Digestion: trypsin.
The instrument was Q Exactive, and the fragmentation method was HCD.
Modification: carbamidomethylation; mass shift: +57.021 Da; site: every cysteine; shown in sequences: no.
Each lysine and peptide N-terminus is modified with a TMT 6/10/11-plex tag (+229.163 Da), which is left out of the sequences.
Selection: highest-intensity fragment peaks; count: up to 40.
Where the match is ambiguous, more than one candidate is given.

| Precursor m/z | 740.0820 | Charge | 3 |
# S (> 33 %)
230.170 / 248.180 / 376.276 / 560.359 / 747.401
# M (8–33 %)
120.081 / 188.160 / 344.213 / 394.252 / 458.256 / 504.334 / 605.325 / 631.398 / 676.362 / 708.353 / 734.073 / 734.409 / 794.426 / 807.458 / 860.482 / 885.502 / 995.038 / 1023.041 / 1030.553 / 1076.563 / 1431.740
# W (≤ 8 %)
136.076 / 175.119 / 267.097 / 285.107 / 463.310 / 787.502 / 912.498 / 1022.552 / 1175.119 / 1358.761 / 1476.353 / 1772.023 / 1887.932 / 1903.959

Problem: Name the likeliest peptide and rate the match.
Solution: NNFAALTNLQDRAPSK, probability 99%

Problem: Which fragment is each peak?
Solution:
376.28,y1
463.31,y2
560.36,y3
631.40,y4
787.50,y5
394.25,y5++
1358.76,y10
807.46,y13++
344.21,b1
458.26,b2
605.33,b3
676.36,b4
747.40,b5
860.48,b6
1431.74,b11
794.43,b12++
885.50,y6-NH3
734.07,precursor-H2O+++
734.41,precursor-NH3+++
120.08,immonium F
230.17,cleaved tag